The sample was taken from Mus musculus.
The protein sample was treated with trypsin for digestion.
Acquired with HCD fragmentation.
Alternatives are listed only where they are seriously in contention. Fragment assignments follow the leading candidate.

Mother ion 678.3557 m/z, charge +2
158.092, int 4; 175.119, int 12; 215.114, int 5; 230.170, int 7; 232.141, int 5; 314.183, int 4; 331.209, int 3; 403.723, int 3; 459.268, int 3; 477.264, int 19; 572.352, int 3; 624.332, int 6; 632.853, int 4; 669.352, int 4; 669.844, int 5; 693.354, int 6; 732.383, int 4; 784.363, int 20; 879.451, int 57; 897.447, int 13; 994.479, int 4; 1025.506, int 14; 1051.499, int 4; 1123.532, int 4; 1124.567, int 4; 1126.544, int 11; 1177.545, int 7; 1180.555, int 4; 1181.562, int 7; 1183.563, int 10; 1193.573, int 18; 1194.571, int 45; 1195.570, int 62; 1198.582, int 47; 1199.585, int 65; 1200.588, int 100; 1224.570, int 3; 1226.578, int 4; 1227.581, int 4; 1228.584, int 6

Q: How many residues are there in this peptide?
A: It has 9 residues.

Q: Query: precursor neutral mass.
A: Neutral mass: 1354.697 Da; formula: (m/z − 1.00728) × 2.

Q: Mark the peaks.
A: 175.119 y1, 232.141 y2, 331.209 y3, 459.268 y4, 572.352 y5, 732.383 y6, 879.451 y7, 994.479 y8, 477.264 b2, 624.332 b3, 784.363 b4, 897.447 b5, 1025.506 b6, 1124.567 b7, 158.092 y1-NH3, 215.114 y2-NH3, 314.183 y3-NH3, 669.352 parent-H2O²⁺, 669.844 parent-NH3²⁺

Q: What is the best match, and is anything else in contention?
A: (tmtpro)-GDFC(cam)IQVGR - 99%

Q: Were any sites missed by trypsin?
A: Zero missed sites.

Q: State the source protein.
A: Nucleoside diphosphate kinase A (Nme1, P15532), residues 106 to 114 (other genes whose proteins hold it: 3).